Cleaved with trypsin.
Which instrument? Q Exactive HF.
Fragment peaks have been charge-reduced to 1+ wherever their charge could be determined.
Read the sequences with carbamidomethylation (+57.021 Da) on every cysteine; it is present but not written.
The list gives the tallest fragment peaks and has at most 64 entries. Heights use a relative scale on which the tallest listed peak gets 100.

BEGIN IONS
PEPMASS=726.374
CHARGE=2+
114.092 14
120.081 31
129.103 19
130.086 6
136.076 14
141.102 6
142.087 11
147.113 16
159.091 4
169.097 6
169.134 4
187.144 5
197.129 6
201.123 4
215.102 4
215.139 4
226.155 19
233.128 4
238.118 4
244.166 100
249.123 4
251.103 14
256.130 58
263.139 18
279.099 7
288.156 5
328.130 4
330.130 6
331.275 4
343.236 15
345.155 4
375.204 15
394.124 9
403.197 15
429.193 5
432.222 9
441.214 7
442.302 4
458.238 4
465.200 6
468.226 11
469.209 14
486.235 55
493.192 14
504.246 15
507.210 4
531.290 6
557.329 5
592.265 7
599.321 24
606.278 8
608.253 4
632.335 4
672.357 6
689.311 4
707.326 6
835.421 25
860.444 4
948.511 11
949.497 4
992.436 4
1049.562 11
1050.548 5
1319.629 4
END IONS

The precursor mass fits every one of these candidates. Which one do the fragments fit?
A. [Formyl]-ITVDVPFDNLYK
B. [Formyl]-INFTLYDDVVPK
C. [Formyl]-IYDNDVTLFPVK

Option B. The b and y ions that match come to 2 for A, 13 for B and 3 for C.

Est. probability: 0.90
Assigned peaks:
114.092 → a1
120.081 → Imm-F
129.103 → y1-18
130.086 → y1-17
136.076 → Imm-Y
142.087 → b1
147.113 → y1
169.134 → int VP-28
187.144 → int TL-28
197.129 → int VP
215.102 → int DV
215.139 → int TL
226.155 → y2-18
238.118 → b2-18
244.166 → y2
249.123 → int FT
251.103 → int YD-28
256.130 → b2
279.099 → int YD
330.130 → int DDV
343.236 → y3
375.204 → a3
394.124 → int YDD
403.197 → b3
442.302 → y4
486.235 → b4-18
493.192 → int YDDV
504.246 → b4
507.210 → int LYDD
557.329 → y5
599.321 → b5-18
672.357 → y6
835.421 → y7
948.511 → y8
992.436 → b8-18
1049.562 → y9